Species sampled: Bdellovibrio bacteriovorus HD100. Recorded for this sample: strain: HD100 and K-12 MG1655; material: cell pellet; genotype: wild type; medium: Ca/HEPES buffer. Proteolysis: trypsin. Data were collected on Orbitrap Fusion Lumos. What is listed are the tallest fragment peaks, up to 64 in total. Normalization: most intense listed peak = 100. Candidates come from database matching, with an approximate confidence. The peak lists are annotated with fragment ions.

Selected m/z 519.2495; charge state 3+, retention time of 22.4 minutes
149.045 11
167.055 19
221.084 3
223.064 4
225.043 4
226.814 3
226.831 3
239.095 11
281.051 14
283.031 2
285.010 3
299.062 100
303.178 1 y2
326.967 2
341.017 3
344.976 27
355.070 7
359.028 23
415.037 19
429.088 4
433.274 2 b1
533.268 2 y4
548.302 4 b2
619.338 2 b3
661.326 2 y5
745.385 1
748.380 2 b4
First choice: (tmtpro)-QDAEM(ox)QTEQR
Estimated probability: 0.90
Mods: a TMTpro tag on the N-terminus and oxidation on M5
Error: -0.1 ppm
Intensity explained: 5%
Backbone bonds with an ion: 7 of 9
Protein match: Outer membrane protein beta-barrel domain-containing protein (Bd1542, Q6MMT1)
Precursor neutral mass: 1554.727 Da